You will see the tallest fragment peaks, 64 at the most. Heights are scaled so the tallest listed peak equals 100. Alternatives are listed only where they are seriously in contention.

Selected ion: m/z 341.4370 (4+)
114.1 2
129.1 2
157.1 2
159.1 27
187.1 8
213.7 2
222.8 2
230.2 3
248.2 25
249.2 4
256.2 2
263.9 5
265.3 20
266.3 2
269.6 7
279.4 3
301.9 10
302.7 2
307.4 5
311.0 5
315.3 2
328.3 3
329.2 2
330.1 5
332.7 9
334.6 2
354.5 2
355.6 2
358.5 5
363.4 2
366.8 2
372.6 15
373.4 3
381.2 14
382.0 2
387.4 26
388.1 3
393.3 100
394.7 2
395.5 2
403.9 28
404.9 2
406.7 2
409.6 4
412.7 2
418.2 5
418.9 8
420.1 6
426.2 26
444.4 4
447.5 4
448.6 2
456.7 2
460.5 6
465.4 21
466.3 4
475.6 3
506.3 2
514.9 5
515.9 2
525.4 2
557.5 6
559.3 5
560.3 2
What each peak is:
248.2	y2+
403.9	y6++
393.3	y9+++
187.1	b2+
444.4	b4+
557.5	b5+
372.6	b6++ or b9+++
426.2	b4-H2O+ or y10+++
159.1	W immonium
Call: SVKELWEKDTK 99%
Molecular formula: C61H99N15O20
Monoisotopic mass: 1361.7191 Da
Precursor mass error: -0.1 ppm
Share of listed intensity explained: 49%
Bond coverage: 4 of 10

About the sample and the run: The origin of the sample is Magallana gigas. The protein sample was treated with trypsin for digestion. Low-resolution MS/MS; allow 0.5 m/z on fragment masses.